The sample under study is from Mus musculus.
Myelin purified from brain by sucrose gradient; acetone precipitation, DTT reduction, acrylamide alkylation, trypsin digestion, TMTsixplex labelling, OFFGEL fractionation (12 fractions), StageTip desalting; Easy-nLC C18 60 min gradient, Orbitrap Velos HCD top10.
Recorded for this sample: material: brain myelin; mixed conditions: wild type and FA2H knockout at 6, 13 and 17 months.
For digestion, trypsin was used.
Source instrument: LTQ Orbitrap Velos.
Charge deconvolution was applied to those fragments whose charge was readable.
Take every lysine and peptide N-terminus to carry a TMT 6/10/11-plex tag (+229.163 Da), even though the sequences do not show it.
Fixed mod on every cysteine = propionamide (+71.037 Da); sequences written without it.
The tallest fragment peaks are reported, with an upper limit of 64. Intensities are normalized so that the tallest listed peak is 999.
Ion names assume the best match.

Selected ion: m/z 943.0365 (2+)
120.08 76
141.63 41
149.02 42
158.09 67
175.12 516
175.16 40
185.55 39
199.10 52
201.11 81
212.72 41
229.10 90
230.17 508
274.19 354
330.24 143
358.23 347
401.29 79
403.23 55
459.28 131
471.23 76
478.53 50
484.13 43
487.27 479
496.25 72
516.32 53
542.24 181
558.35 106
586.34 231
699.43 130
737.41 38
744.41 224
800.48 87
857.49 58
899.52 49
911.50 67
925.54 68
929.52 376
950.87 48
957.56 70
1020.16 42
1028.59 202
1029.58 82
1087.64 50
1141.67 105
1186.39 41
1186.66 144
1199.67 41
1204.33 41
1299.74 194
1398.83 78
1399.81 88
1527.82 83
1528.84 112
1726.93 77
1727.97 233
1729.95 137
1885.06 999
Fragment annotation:
* 158.09 = y1-NH3
* 175.12 = y1
* 230.17 = cleaved tag
* 274.19 = y2
* 330.24 = a1
* 358.23 = b1
* 403.23 = y3
* 459.28 = a2
* 471.23 = internal PMLE
* 487.27 = b2
* 516.32 = y4
* 558.35 = a3
* 586.34 = b3
* 699.43 = b4
* 744.41 = y6
* 800.48 = b5
* 857.49 = y7
* 911.50 = b6-H2O
* 929.52 = b6
* 1028.59 = b7
* 1141.67 = b8
* 1186.66 = y10
* 1299.74 = y11
* 1885.06 = parent
Ranked matches: {"QEVLTEVIPMLEVR": 0.99}
Chemical formula: C81[13C]4H146N19[15N]O25S | Calculated monoisotopic mass: 1884.0593 Da | Order not fixed by the main ion series: P9-M10